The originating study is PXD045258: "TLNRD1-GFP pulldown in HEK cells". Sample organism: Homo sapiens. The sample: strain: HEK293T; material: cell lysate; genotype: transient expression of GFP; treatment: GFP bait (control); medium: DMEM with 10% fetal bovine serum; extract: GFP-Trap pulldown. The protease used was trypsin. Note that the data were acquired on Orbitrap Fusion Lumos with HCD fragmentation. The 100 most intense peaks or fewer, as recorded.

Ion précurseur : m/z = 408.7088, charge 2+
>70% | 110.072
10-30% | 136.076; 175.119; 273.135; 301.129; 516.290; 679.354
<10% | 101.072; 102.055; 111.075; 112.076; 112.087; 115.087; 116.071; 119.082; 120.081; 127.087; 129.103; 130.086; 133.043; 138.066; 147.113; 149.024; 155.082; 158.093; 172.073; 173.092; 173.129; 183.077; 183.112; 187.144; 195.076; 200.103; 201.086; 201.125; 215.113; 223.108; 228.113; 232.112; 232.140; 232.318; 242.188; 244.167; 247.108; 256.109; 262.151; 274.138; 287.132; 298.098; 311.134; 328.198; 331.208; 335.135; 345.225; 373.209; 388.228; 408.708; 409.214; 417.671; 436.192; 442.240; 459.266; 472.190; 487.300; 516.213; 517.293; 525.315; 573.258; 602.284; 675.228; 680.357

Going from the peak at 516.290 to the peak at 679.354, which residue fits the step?
The observed gap, 163.064, agrees with the residue mass of tyrosine (Y), 163.063.

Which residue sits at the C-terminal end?
R, that is, arginine.

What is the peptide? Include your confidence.
HYGNLGR [0.99]

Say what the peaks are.
110.072 is immonium H | 111.075 is immonium H isotope | 112.087 is immonium R-NH3 | 136.076 is immonium Y | 158.093 is y1-NH3 | 172.073 is int GN | 175.119 is y1 | 215.113 is y2-NH3 | 232.140 is y2 | 273.135 is a2 | 274.138 is a2 isotope | 301.129 is b2 | 328.198 is y3-NH3 | 335.135 is int YGN | 345.225 is y3 | 408.708 is parent²⁺ | 442.240 is y4-NH3 | 459.266 is y4 | 472.190 is b4 | 516.290 is y5 | 517.293 is y5 isotope | 679.354 is y6 | 680.357 is y6 isotope